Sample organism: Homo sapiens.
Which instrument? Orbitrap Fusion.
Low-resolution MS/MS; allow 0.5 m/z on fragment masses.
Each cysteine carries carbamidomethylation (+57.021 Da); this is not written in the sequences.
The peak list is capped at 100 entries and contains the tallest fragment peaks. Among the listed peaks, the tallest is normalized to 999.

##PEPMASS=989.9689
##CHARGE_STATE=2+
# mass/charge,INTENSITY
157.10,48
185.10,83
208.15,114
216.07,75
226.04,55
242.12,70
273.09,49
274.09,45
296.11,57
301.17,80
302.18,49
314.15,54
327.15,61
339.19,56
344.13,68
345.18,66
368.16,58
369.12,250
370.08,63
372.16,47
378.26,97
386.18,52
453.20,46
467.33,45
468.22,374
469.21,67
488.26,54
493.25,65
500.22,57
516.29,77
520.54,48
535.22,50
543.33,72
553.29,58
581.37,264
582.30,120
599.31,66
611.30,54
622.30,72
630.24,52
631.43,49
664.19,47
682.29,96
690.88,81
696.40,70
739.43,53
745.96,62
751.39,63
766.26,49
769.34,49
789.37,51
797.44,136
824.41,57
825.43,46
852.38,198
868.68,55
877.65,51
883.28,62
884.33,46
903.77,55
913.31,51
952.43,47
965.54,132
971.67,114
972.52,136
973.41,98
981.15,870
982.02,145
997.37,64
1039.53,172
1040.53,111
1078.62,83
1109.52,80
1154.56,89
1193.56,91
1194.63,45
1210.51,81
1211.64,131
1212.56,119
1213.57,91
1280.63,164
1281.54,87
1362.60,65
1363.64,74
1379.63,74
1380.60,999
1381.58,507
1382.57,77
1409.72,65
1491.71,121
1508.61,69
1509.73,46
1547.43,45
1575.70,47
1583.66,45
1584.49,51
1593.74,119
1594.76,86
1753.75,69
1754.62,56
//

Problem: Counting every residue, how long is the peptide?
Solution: 18 residues long.

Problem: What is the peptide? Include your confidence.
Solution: VGVSQQPEDSQQDLPGER[+10.0083], almost certain, 99%

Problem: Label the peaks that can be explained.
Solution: 157.10 -> b2, 185.10 -> y1, 296.11 -> y2-H2O, 314.15 -> y2, 453.20 -> b5-H2O, 468.22 -> y4, 469.21 -> y4 iso1, 581.37 -> y5, 599.31 -> b6, 690.88 -> y12^2, 797.44 -> a8, 824.41 -> y7, 952.43 -> y8, 981.15 -> p-H2O^2, 1039.53 -> y9, 1040.53 -> y9 iso1, 1154.56 -> y10, 1362.60 -> y12-H2O, 1363.64 -> y12-NH3, 1380.60 -> y12, 1381.58 -> y12 iso1, 1491.71 -> y13-NH3, 1508.61 -> y13, 1509.73 -> y13 iso1

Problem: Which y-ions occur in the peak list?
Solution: y1, y2, y4, y5, y7, y8, y9, y10, y12 and y13.